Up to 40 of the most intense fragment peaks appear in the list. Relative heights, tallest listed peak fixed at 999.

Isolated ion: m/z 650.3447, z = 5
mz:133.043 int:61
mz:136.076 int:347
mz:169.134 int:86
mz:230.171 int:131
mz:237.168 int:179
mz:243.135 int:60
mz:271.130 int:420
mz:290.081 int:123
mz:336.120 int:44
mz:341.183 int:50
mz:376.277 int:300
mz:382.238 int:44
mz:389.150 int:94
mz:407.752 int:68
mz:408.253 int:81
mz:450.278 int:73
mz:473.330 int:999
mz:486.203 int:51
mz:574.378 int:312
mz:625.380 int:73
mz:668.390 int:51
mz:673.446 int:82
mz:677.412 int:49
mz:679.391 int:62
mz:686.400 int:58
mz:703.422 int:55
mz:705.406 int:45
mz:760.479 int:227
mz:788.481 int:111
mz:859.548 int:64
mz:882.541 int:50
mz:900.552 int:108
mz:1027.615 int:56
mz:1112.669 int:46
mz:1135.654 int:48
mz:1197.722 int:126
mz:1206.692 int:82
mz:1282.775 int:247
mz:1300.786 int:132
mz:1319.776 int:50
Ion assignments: 376.277 y1, 703.422 y4, 1135.654 b6, 1206.692 b7, 1319.776 b8, 686.400 y4-17, 133.043 C(cam) immonium, 136.076 Y immonium, 230.171 tag ion
Proposed peptide: [+229.1629]-AGK[+229.1629]YEQAIQC[+57.0215]YTEAISLC[+57.0215]PTEK[+229.1629]
Estimated confidence: low
Precursor neutral mass: 3246.687 Da

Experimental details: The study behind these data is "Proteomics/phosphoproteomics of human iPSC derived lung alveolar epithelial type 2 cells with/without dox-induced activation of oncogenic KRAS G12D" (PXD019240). The sample originates from Homo sapiens. For digestion, trypsin was used. Measurements were performed with Q Exactive HF-X as the instrument. The peak lists were processed by MaxQuant, which moves fragments of known charge to their 1+ m/z.